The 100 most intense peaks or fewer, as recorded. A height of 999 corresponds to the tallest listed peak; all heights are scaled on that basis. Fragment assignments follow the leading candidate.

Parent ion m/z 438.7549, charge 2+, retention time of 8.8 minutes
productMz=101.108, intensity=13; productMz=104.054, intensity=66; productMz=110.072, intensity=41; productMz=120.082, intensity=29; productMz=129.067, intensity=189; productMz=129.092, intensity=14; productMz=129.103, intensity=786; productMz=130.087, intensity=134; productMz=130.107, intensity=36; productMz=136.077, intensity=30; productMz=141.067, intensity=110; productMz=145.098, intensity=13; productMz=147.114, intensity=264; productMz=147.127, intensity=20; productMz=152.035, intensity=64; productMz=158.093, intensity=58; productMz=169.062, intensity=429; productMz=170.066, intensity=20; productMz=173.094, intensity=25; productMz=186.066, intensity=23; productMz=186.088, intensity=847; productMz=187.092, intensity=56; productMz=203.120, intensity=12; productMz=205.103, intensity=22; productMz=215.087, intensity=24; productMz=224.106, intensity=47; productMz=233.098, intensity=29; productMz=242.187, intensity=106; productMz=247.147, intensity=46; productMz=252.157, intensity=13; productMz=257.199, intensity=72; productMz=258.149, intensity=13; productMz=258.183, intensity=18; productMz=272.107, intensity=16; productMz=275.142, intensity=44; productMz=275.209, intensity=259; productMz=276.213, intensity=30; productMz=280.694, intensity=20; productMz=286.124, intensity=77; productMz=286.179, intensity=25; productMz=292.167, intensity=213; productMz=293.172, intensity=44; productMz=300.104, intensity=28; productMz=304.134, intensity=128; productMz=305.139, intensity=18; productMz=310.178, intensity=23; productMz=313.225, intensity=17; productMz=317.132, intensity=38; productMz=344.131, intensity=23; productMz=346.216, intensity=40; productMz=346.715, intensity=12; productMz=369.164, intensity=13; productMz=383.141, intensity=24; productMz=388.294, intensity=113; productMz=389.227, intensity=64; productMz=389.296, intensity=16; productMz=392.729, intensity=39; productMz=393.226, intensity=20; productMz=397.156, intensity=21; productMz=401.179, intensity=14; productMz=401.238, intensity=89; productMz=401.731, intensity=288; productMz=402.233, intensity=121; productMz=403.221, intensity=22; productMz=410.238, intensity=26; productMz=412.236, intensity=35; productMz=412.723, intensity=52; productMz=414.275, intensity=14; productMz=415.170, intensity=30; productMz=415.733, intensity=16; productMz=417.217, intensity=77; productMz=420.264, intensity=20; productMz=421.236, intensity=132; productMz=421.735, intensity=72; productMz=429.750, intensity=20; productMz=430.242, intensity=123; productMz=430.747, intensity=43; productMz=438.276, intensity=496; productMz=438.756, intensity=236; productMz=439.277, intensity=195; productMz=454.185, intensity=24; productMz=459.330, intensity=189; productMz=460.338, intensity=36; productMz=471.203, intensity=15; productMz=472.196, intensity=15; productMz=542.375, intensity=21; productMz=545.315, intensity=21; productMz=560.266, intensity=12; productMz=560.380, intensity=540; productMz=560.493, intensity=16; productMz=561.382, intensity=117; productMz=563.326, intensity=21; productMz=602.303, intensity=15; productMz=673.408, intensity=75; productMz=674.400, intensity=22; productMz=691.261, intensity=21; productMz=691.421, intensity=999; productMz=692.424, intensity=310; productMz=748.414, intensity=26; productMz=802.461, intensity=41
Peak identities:
| m/z | ion |
|---|---|
| 147.114 | y1 +K |
| 275.209 | y2 +K |
| 388.294 | y3 +L |
| 459.330 | y4 +A |
| 560.380 | y5 +T |
| 280.694 | y5++ |
| 691.421 | y6 +M |
| 346.216 | y6++ |
| 186.088 | b2 +GQ |
| 317.132 | b3 +M |
| 602.303 | b6 +TAL |
| 129.103 | y1-H2O |
| 130.087 | y1-NH3 |
| 257.199 | y2-H2O |
| 258.183 | y2-NH3 |
| 542.375 | y5-H2O |
| 673.408 | y6-H2O |
| 674.400 | y6-NH3 |
| 802.461 | y7-NH3 |
| 401.238 | y7-H2O++ |
| 401.731 | y7-NH3++ |
| 169.062 | b2-NH3 |
| 300.104 | b3-NH3 |
| 471.203 | b5-H2O |
| 158.093 | a2 |
| 429.750 | prec-H2O++ |
| 430.242 | prec-NH3++ |
| 438.756 | prec++ |
| 145.098 | internal TA-CO |
| 173.094 | internal TA |
| 205.103 | internal MT-CO |
| 215.087 | internal MT-H2O |
| 233.098 | internal MT |
| 242.187 | internal LK |
| 286.124 | internal MTA-H2O |
| 286.179 | internal TAL |
| 304.134 | internal MTA |
| 313.225 | internal ALK |
| 414.275 | internal TALK |
| 417.217 | internal MTAL |
| 101.108 | imm(K) |
| 104.054 | imm(M) |
| 130.107 | y1-H2O isotope |
| 170.066 | b2-NH3 isotope |
| 187.092 | b2 isotope |
| 276.213 | y2 isotope |
| 305.139 | internal MTA isotope |
| 346.715 | y6++ isotope |
| 389.296 | y3 isotope |
| 402.233 | y7-NH3++ isotope |
| 430.747 | prec-NH3++ isotope |
| 460.338 | y4 isotope |
| 561.382 | y5 isotope |
| 692.424 | y6 isotope |
Match: GQMTALKK
Probability correct: 0.99
Modified residues: none
Elemental formula: C37H69N11O11S
Theoretical neutral mass: 875.4899 Da
Precursor mass error: +6.1 ppm
Explained intensity: 75%
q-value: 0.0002
Precursor neutral mass: 875.495 Da

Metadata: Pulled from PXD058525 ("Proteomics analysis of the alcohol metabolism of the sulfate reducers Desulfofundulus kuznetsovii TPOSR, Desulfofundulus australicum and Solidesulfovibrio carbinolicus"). Sample details: material: cells; genotype: wild type; treatment: electron donor: methanol; dose: 20 mM; medium: sulfate basal medium with cobalt and vitamin B12; time: mid-exponential phase. Digestion enzyme: trypsin. Acquisition details: instrument Orbitrap Exploris 480, fragmentation HCD.